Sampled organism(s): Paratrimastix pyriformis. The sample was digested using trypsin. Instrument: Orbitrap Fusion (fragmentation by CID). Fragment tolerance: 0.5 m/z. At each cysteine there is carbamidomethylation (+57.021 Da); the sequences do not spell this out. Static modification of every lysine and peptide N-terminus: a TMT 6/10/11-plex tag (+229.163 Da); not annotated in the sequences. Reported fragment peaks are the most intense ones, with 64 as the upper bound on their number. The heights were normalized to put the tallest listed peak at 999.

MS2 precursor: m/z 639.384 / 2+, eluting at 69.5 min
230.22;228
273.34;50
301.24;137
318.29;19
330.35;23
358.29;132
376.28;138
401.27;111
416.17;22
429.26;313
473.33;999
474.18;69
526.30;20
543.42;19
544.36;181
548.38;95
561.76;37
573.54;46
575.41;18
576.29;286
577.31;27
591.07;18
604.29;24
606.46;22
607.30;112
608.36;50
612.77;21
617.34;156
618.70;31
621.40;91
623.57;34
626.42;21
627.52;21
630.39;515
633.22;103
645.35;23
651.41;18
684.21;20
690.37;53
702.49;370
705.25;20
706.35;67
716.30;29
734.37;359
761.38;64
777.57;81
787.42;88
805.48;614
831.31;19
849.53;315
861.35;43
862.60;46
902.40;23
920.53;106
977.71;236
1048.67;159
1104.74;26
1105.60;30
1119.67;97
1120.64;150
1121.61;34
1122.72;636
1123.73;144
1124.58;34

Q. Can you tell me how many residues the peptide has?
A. 9 amino acid residues.

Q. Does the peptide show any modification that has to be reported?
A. None to report.

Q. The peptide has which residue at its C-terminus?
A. Lysine, symbol K.

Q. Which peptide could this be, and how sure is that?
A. AGAFGTAPK (99%)

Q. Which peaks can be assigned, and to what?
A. 273.34 a1, 301.24 b1, 330.35 a2, 358.29 b2 or y1-H2O, 376.28 y1, 401.27 a3, 429.26 b3, 473.33 y2, 474.18 y2 M+1, 526.30 y3-H2O, 544.36 y3, 548.38 a4, 576.29 b4, 577.31 b4 M+1, 627.52 y4-H2O, 630.39 p-H2O^2+, 633.22 b5, 645.35 y4, 702.49 y5, 706.35 a6, 716.30 b6-H2O, 734.37 b6, 787.42 b7-H2O, 805.48 b7, 849.53 y6, 902.40 b8, 920.53 y7, 977.71 y8

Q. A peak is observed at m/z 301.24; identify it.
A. The m/z 301.24 peak is b1, meaning the first residue (A), charge 1+.